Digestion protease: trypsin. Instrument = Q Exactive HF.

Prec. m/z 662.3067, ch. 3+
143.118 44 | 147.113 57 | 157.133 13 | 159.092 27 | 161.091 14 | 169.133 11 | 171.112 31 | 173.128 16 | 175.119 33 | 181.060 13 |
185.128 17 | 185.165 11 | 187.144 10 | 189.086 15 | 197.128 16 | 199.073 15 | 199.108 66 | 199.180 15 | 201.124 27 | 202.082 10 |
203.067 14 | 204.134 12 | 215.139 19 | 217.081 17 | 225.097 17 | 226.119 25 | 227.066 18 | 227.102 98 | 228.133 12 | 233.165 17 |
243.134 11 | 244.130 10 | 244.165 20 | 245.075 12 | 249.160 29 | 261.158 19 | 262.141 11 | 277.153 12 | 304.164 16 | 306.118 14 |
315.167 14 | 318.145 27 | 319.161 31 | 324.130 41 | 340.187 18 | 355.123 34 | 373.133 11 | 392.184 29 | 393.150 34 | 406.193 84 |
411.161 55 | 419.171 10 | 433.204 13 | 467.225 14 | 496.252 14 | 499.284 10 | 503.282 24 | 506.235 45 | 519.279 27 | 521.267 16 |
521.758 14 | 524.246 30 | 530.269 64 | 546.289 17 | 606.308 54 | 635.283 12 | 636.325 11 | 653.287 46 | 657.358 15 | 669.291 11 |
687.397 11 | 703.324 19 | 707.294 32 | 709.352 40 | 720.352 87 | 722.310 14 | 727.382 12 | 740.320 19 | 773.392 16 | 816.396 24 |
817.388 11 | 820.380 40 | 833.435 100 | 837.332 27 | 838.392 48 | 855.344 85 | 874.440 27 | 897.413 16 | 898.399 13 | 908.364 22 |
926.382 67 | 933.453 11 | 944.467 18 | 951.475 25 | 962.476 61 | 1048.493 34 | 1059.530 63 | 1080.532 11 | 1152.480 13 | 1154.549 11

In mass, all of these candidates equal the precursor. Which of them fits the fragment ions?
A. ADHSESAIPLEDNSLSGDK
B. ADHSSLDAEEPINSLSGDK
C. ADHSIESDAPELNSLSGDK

C, peptide ADHSIESDAPELNSLSGDK. Matched b and y ions stand at 9 for A, 14 for B and 19 for C.

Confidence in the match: 0.99
Peak labels:
m/z 147.113: y(1)+
m/z 262.141: y(2)+
m/z 319.161: y(3)+
m/z 406.193: y(4)+
m/z 519.279: y(5)+
m/z 606.308: y(6)+
m/z 720.352: y(7)+
m/z 833.435: y(8)+
m/z 962.476: y(9)+
m/z 1059.530: y(10)+
m/z 530.269: y(10)++
m/z 324.130: b(3)+
m/z 411.161: b(4)+
m/z 524.246: b(5)+
m/z 653.287: b(6)+
m/z 740.320: b(7)+
m/z 855.344: b(8)+
m/z 926.382: b(9)+
m/z 1152.480: b(11)+
m/z 244.130: y(2)-H2O+
m/z 703.324: y(7)-NH3+
m/z 944.467: y(9)-H2O+
m/z 521.267: y(10)-H2O++
m/z 521.758: y(10)-NH3++
m/z 306.118: b(3)-H2O+
m/z 393.150: b(4)-H2O+
m/z 506.235: b(5)-H2O+
m/z 635.283: b(6)-H2O+
m/z 318.145: b(6)-H2O++
m/z 722.310: b(7)-H2O+
m/z 837.332: b(8)-H2O+
m/z 419.171: b(8)-H2O++
m/z 496.252: a(5)+
m/z 173.128: int(SI-CO)
m/z 189.086: int(ES-CO)
m/z 199.073: int(ES-H2O)
m/z 199.108: int(PE-CO)
m/z 201.124: int(SI)
m/z 202.082: int(NS)
m/z 203.067: int(SD)
m/z 215.139: int(IE-CO)
m/z 217.081: int(ES)
m/z 225.097: int(HS)
m/z 227.102: int(PE)
m/z 228.133: int(LN)
m/z 243.134: int(IE)
m/z 315.167: int(LNS)
m/z 340.187: int(PEL)
m/z 467.225: int(HSIE)